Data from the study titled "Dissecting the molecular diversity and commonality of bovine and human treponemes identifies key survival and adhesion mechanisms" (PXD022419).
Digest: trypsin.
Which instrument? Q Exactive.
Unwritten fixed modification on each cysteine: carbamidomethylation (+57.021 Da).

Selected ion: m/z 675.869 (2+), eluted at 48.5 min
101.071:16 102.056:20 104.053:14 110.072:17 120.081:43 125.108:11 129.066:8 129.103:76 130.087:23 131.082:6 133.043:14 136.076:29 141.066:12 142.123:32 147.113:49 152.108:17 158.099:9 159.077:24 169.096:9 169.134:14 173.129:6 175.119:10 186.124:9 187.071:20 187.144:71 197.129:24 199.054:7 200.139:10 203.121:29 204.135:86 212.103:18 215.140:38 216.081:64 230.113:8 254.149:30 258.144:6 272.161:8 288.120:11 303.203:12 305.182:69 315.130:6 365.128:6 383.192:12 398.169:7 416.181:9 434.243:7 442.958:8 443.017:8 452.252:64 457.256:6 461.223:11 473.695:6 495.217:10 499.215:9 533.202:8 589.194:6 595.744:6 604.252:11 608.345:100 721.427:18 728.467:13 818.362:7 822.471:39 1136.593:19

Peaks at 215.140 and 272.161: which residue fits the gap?
The spacing of 57.021 matches glycine (G), whose residue mass is 57.021.

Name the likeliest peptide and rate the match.
LTGEQTIGVFTGK, probability 0.99

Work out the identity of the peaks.
147.113 = y1; 204.135 = y2; 305.182 = y3; 452.252 = y4; 608.345 = y6; 721.427 = y7; 822.471 = y8; 1136.593 = y11; 215.140 = b2; 272.161 = b3; 129.103 = y1-H2O; 130.087 = y1-NH3; 186.124 = y2-H2O; 434.243 = y4-H2O; 197.129 = b2-H2O; 254.149 = b3-H2O; 383.192 = b4-H2O; 187.144 = a2; 131.082 = int TG-CO; 141.066 = int TG-H2O; 159.077 = int TG; 187.071 = int GE; 212.103 = int QT-H2O; 230.113 = int QT; 288.120 = int TGE; 315.130 = int GEQ; 416.181 = int TGEQ; 101.071 = Imm-Q; 102.056 = Imm-E; 120.081 = Imm-F

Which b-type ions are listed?
b2 and b3.

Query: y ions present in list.
y1, y2, y3, y4, y6, y7, y8 and y11.